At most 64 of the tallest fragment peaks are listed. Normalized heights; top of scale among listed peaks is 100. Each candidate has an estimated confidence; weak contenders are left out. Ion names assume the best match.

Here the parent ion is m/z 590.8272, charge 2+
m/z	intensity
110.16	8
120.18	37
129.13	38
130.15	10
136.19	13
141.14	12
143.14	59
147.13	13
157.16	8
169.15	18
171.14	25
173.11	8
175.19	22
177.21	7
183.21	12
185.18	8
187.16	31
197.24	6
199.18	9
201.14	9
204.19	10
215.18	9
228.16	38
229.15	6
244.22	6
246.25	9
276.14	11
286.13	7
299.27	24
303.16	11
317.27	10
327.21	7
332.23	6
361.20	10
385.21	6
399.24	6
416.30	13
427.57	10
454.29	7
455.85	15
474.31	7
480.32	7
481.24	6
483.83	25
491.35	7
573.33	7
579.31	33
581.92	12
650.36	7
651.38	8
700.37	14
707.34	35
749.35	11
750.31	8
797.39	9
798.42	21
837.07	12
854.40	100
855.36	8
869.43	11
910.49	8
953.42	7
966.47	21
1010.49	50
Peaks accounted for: y1 at 175.19, y2 at 303.16, y3 at 416.30, y4 at 579.31, y5 at 707.34, y6 at 854.40, y7 at 953.42, y8 at 1010.49, b2 at 171.14, b3 at 228.16, b4 at 327.21, b5 at 474.31, y1-H2O at 157.16, y2-NH3 at 286.13, y3-NH3 at 399.24, a2 at 143.14, a4 at 299.27, precursor-H2O²⁺ at 581.92, immonium F at 120.18, immonium Y at 136.19, y6 iso1 at 855.36
Candidates, best first:
- GIGVFQYLQR - 0.99
Chemical formula: C55H85N15O14
Theoretical neutral mass: 1179.6400 Da
Precursor error: -0.2 ppm
Intensity explained: 52%
Source protein: Putative virion structural protein 7 (SPN3US_0064, G5DEF7)
Organism: Salmonella phage
Observed mass: 1179.640 Da

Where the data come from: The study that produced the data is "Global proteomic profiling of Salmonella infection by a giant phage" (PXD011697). Taxonomy: Salmonella phage SPN3US. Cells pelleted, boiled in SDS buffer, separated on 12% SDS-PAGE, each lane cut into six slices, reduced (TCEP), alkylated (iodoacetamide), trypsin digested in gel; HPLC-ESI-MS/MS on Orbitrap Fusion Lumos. Proteolytic enzyme: trypsin. The instrument in this experiment was Orbitrap Fusion Lumos. The fragment scans are low resolution (about ±0.5 m/z).